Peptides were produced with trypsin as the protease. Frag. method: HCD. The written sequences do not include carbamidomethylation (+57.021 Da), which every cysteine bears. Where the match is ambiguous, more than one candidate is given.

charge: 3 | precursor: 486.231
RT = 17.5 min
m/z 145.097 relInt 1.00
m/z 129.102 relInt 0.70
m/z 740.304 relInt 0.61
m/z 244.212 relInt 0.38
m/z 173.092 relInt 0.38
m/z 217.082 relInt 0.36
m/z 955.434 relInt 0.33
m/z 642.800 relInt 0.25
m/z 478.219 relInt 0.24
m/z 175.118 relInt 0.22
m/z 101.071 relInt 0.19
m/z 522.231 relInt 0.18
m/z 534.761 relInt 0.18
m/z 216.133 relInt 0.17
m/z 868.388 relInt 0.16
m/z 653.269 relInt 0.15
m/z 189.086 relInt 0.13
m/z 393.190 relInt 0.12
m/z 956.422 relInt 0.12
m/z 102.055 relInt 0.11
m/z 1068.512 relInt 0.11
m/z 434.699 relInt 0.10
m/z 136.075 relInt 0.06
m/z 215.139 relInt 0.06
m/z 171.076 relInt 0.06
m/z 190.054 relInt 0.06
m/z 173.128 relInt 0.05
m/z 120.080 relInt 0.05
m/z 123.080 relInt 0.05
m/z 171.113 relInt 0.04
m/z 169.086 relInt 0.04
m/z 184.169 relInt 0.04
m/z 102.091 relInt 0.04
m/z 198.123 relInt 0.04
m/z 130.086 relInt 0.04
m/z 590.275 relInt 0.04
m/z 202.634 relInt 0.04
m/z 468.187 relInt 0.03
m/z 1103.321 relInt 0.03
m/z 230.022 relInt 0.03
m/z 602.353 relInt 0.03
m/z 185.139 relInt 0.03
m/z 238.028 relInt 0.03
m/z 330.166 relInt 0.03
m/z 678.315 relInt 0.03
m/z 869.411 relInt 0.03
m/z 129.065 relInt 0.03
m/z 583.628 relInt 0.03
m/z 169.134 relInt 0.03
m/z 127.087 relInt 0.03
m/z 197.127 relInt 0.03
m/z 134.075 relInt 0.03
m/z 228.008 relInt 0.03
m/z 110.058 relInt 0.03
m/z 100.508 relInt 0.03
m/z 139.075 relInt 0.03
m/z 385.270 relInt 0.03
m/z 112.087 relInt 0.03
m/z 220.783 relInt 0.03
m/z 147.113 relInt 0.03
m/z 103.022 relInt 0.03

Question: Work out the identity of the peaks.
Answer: 175.12 y1 | 393.19 y3 | 522.23 y4 | 653.27 y5 | 740.30 y6 | 434.70 y7++ | 955.43 y8 | 478.22 y8++ | 1068.51 y9 | 534.76 y9++ | 642.80 y11++ | 678.32 y12++ | 173.09 b2 | 590.28 y10-H2O++ | 145.10 a2 | 189.09 SE-CO internal | 198.12 SK-H2O internal | 216.13 SK internal | 217.08 SE internal | 330.17 SEL internal | 102.06 imm. E | 112.09 imm. R-NH3

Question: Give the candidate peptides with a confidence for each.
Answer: TASELSKSMESMR
Chance of being right: 0.99
Could also be: none in contention

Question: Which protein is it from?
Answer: Outer dense fiber protein 2 (ODF2, Q5BJF6), residues 334 to 346.

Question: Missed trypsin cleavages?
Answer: 1: after K7.